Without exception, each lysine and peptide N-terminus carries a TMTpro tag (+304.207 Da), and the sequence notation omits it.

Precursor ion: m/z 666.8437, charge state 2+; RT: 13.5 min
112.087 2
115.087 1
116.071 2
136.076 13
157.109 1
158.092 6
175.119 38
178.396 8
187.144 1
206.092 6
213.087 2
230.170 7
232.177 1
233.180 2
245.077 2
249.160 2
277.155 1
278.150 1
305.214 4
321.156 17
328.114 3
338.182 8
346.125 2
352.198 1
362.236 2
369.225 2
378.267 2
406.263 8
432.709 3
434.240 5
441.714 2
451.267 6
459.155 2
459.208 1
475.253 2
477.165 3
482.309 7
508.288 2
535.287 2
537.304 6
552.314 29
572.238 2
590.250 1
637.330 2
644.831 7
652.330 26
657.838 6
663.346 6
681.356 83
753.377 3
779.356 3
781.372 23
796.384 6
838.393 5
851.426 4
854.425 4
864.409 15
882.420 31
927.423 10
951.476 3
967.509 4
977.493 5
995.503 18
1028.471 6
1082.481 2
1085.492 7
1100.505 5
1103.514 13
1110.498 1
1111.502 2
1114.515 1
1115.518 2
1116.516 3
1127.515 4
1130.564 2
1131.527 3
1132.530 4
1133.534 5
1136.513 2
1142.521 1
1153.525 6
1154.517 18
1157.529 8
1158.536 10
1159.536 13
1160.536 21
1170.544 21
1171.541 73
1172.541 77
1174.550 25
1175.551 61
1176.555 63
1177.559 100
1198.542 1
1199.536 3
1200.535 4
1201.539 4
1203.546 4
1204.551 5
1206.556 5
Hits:
- TMDETLYR (99%)
Taxon: Saccharomyces cerevisiae
Neutral mass: 1331.673 Da
Stretches of unproven order: none
Labelled peaks: 681.356 (y5), 175.119 (y1), 882.420 (b5), 552.314 (y4), 652.330 (b3), 781.372 (b4), 995.503 (b6), 321.156 (y2-NH3), 864.409 (b5-H2O), 136.076 (immonium Y), 927.423 (y7), 406.263 (b1), 338.182 (y2), 158.092 (y1-NH3), 663.346 (y5-H2O), 537.304 (b2), 796.384 (y6), 451.267 (y3), 657.838 (p-H2O++), 434.240 (y3-NH3), 977.493 (b6-H2O), 967.509 (a6), 305.214 (whole tag), 854.425 (a5), 779.356 (y6-NH3), 753.377 (a4), 477.165 (int MDET), 328.114 (int DET-H2O), 378.267 (a1), 346.125 (int DET), 112.087 (immonium R-NH3), 535.287 (y4-NH3), 157.109 (y1-H2O), 459.208 (int DETL)

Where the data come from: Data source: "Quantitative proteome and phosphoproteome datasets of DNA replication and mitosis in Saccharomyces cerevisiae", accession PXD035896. The sample derives from Saccharomyces cerevisiae. Digestion enzyme: trypsin. Peptides were fragmented with HCD.